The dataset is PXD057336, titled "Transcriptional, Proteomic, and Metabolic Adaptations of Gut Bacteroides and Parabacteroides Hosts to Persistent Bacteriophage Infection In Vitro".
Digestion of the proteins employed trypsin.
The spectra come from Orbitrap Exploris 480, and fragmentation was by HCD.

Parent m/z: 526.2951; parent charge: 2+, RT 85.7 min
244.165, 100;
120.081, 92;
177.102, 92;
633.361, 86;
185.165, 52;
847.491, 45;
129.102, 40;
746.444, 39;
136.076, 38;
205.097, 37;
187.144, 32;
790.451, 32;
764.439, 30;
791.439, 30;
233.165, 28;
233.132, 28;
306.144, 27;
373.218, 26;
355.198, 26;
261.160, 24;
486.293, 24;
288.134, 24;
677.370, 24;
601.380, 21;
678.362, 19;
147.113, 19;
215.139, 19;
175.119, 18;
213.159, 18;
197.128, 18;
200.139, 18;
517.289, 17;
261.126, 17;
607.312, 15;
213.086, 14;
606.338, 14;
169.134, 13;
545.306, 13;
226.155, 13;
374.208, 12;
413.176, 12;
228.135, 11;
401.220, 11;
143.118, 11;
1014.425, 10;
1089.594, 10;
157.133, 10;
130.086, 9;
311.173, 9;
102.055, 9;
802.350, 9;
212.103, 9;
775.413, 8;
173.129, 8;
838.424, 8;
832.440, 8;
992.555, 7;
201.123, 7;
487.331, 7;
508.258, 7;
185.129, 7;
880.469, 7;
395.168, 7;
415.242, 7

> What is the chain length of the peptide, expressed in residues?
9 amino acid residues.

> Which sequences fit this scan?
#1 GFTLFIEPK	probable, 90%
#2 GFTLFLEPK	unlikely, 10%
These differ only by I and L, which have the same mass.

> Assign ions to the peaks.
147.11 = y(1) | 244.17 = y(2) | 486.29 = y(4) | 633.36 = y(5) | 746.44 = y(6) | 847.49 = y(7) | 205.10 = b(2) | 306.14 = b(3) | 129.10 = y(1)-H2O | 130.09 = y(1)-NH3 | 226.16 = y(2)-H2O | 355.20 = y(3)-H2O | 415.24 = y(7)-H2O++ | 288.13 = b(3)-H2O | 401.22 = b(4)-H2O | 177.10 = a(2) | 517.29 = precursor-H2O++ | 187.14 = internal TL-CO | 197.13 = internal TL-H2O | 215.14 = internal TL | 233.17 = internal LF-CO | 261.16 = internal LF | 102.06 = Imm-E | 120.08 = Imm-F

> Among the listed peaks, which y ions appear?
y1, y2, y4, y5, y6 and y7.

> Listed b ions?
b2 and b3.

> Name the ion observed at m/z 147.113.
At m/z 147.113 the ion is y(1), which denotes the last residue (K), charge 1+.